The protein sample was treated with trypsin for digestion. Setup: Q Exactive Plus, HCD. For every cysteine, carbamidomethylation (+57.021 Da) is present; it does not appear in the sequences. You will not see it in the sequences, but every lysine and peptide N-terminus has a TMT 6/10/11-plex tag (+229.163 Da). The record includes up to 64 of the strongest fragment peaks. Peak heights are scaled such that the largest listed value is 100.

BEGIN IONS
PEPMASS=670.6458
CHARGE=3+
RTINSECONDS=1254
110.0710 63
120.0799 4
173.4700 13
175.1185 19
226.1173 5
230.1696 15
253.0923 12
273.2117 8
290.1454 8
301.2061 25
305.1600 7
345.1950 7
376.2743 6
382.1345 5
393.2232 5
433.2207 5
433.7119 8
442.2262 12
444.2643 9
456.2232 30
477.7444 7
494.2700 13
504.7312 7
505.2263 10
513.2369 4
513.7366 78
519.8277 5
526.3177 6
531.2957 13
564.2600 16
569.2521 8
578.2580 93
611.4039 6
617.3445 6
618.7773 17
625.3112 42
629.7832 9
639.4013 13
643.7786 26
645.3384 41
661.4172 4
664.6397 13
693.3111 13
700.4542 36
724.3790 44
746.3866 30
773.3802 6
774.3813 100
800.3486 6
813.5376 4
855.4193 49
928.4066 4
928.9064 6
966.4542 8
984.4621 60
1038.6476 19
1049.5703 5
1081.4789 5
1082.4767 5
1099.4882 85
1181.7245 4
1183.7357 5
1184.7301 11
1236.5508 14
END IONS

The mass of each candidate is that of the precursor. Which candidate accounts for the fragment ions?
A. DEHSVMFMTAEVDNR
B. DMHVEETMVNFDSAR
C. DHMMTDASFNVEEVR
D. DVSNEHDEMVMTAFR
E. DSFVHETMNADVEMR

Final answer: D, DVSNEHDEMVMTAFR. Matched b and y ion counts: 3 for A, 2 for B, 2 for C, 20 for D and 2 for E.

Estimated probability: 0.99
Fragment ions: {"imm(H)": 110.0710, "imm(F)": 120.0799, "y1": 175.1185, "cleaved tag": 230.1696, "internal HD": 253.0923, "y2-17": 305.1600, "b1": 345.1950, "internal EHD": 382.1345, "y3": 393.2232, "b2": 444.2643, "b6^2": 456.2232, "y4": 494.2700, "b7-18^2": 504.7312, "b7-17^2": 505.2263, "b7^2": 513.7366, "b3": 531.2957, "b8-18^2": 569.2521, "b8^2": 578.2580, "a4": 617.3445, "y10^2": 618.7773, "y5": 625.3112, "b9^2": 643.7786, "b4": 645.3384, "prec-18^3": 664.6397, "b10^2": 693.3111, "y6": 724.3790, "a5": 746.3866, "b5": 774.3813, "b12-18^2": 800.3486, "y7": 855.4193, "y8-18": 966.4542, "y8": 984.4621, "y9-18": 1081.4789, "y9-18 iso1": 1082.4767, "y9": 1099.4882, "y10": 1236.5508}
Likely co-fragmented peptide: APQIPNIK (2+), giving y1 376.2743, b3 526.3177, b4 639.4013, y4 700.4542, y5 813.5376, y7 1038.6476